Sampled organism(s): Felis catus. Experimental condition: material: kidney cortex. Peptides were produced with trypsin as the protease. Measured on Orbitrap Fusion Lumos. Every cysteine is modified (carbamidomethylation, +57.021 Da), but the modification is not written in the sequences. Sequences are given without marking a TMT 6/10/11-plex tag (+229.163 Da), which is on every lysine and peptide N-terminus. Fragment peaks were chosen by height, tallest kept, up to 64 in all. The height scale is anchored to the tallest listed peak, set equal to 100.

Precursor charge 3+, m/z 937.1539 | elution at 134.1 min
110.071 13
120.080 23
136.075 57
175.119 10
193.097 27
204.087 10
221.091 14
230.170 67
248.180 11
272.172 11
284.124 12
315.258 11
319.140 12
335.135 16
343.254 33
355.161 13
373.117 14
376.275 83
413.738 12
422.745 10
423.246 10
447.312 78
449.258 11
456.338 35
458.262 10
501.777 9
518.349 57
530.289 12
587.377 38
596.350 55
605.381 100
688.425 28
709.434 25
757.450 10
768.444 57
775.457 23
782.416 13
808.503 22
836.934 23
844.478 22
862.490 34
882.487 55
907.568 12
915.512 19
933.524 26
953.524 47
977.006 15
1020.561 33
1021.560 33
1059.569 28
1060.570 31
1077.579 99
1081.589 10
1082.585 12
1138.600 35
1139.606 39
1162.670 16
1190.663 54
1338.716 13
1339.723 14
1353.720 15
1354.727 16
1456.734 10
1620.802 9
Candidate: IIMTSSASGIYGNFGQANYSAAK
How sure: 99%
Modified residues: only the fixed ones
Elemental formula: C119[13C]8H199N29[15N]2O38S
Calculated monoisotopic mass: 2808.4522 Da
Mass error: -4.4 ppm
Cleavages seen: 20 of 22
Source protein: Hydroxysteroid 17-beta dehydrogenase 4 (HSD17B4, A0ABI7YI61)
Position in protein: 175-197
Order taken from the database: G12-F14
Fragment matches: 376.275 is y1, 447.312 is y2, 518.349 is y3, 605.381 is y4, 768.444 is y5, 882.487 is y6, 953.524 is y7, 1081.589 is y8, 1138.600 is y9, 1456.734 is y12, 343.254 is b1, 456.338 is b2, 587.377 is b3, 688.425 is b4, 775.457 is b5, 862.490 is b6, 933.524 is b7, 1020.561 is b8, 1077.579 is b9, 1190.663 is b10, 1353.720 is b11, 757.450 is b5-H2O, 844.478 is b6-H2O, 915.512 is b7-H2O, 1059.569 is b9-H2O, 315.258 is a1, 1162.670 is a10, 193.097 is int. YG-CO, 221.091 is int. YG, 319.140 is int. GNF, 335.135 is int. YGN, 120.080 is Imm-F, 136.075 is Imm-Y, 230.170 is cleaved tag, 1021.560 is b8 13C, 1060.570 is b9-H2O 13C, 1082.585 is y8 13C, 1139.606 is y9 13C, 1354.727 is b11 13C